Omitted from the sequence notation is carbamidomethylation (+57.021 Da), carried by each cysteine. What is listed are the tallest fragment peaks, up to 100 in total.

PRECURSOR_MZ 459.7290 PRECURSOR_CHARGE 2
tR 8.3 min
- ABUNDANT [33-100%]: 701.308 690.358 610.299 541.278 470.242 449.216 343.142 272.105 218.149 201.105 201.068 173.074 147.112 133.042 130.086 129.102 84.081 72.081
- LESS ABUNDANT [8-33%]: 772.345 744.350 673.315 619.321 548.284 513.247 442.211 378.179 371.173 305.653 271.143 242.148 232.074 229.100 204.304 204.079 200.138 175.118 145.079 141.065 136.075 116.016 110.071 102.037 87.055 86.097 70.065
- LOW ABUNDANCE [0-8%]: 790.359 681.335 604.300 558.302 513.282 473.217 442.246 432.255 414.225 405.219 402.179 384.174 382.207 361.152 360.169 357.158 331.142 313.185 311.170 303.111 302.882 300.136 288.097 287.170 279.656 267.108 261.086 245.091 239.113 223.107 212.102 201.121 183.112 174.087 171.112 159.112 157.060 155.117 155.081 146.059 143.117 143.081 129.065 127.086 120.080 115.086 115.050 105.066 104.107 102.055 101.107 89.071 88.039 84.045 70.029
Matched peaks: {"129.10": "y_1-H2O", "541.28": "b_5", "147.11": "y_1", "84.08": "imm. K-NH3", "133.04": "imm. C(cam)", "130.09": "y_1-NH3", "218.15": "y_2", "470.24": "b_4", "72.08": "imm. V", "701.31": "b_6", "449.22": "y_4", "378.18": "y_3", "744.35": "a_7", "548.28": "y_5", "371.17": "b_3", "200.14": "y_2-H2O", "772.35": "b_7", "87.06": "a_1", "513.28": "a_5", "101.11": "imm. K", "201.12": "y_2-NH3", "402.18": "internal VACA", "361.15": "y_3-NH3", "331.14": "internal VAC", "303.11": "internal ACA", "84.05": "imm. Q-NH3", "360.17": "y_3-H2O"}
Top candidate: NQQVACAK
Match confidence: strong
Could also be: none found
Modifications: only the fixed ones
Molecular formula: C36H63N13O13S
Share of listed intensity explained: 51%
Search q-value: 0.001
Protein match: Ankyrin repeat and SOCS box protein 9 (Asb9, Q91ZT8)
Protein positions: 173-180
Species: Mus musculus

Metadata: The sample under study is from Mus musculus. The sample: genotype: wild type; treatment: anti-MCCA antibody pull-down. Protein cleavage by trypsin. Instrument used: Q Exactive. Fragmentation used: HCD.